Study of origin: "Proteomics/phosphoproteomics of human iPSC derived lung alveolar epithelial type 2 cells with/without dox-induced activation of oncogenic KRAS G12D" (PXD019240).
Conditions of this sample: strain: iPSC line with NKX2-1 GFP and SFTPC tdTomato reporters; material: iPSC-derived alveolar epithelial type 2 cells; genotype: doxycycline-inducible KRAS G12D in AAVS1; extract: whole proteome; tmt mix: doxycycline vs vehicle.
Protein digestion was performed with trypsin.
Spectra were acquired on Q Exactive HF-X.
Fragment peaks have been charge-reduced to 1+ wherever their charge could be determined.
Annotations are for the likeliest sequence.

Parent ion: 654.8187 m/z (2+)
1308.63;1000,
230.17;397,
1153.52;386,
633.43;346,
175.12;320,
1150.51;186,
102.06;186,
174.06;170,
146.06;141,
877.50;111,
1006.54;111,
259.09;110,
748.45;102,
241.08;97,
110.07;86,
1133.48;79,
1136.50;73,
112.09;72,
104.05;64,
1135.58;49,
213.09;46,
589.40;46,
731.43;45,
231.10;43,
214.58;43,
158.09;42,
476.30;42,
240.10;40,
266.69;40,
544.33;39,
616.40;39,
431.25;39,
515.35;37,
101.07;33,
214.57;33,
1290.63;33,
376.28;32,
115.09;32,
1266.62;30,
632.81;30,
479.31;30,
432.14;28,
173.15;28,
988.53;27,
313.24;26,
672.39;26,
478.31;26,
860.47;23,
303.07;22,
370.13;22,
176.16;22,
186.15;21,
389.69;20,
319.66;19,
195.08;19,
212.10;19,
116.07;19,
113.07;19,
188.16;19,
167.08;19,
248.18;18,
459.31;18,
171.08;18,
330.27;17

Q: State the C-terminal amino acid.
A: Arginine, written R.

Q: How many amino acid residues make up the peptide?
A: 8 residues long.

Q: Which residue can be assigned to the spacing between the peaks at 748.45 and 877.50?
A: Measured gap 129.05 versus residue mass 129.04: a match to glutamate (E).

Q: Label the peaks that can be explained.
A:
175.12: y1 +R
633.43: y3 +TK(tmt)
748.45: y4 +D
877.50: y5 +E
1006.54: y6 +E
1135.58: y7 +E
174.06: b1 +(ac)-M
432.14: b3 +EE
158.09: y1-NH3
515.35: y2-NH3
616.40: y3-NH3
731.43: y4-NH3
860.47: y5-NH3
988.53: y6-H2O
146.06: a1
1308.63: p
102.06: immonium E
104.05: immonium M
112.09: immonium R-NH3
230.17: tag ion

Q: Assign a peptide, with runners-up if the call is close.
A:
1) (ac)-MEEEDTK(tmt)R	0.99

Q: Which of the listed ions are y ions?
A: y1, y3, y4, y5, y6 and y7.

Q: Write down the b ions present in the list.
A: b1 and b3.